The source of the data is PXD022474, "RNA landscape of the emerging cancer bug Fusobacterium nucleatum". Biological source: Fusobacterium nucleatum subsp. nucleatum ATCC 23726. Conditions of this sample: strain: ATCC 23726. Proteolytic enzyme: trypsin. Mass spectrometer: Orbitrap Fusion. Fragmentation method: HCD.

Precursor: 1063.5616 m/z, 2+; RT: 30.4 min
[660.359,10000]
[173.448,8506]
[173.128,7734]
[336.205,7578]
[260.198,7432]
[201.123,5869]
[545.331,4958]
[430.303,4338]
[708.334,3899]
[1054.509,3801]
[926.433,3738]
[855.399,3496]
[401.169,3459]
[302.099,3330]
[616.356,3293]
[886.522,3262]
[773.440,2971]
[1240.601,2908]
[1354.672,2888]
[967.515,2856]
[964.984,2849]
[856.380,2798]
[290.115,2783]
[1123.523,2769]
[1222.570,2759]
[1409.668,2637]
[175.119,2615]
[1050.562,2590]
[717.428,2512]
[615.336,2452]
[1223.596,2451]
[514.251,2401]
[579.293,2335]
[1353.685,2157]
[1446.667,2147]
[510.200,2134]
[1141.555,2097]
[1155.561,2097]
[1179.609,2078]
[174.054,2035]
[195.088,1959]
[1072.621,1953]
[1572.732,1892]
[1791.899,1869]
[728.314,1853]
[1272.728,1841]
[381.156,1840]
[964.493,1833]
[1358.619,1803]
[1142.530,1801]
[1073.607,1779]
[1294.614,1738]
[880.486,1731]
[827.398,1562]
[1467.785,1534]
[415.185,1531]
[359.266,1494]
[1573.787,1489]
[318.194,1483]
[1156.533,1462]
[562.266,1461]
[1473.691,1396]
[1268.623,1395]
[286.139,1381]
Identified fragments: 260.198 (y2 +LK), 359.266 (y3 +V), 430.303 (y4 +A), 545.331 (y5 +D), 660.359 (y6 +N[Deamidated]), 773.440 (y7 +I), 886.522 (y8 +L), 1072.621 (y10 +SV), 964.493 (y18++), 336.205 (b3 +VVH), 579.293 (b6 +GGE), 708.334 (b7 +E), 855.399 (b8 +F), 926.433 (b9 +A), 1054.509 (b10 +Q), 1240.601 (b12 +SV), 1353.685 (b13 +L), 318.194 (b3-H2O), 1123.523 (b11-H2O), 562.266 (b11-H2O++), 195.088 (int. HG), 286.139 (int. DAV), 302.099 (int. N[Deamidated]DA), 381.156 (int. HGGE), 401.169 (int. N[Deamidated]DAV), 415.185 (int. IN[Deamidated]DA)
Rank 1: VVHGGEEFAQSVLIN[Deamidated]DAVLK 99%
Mods: deamidation on N15
Calculated monoisotopic mass: 2125.1055 Da
Precursor error: +1.5 ppm
Cleavages seen: 14 of 19
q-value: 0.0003
Residues whose order the peaks leave open: G4-E6, S11-V12, L19-K20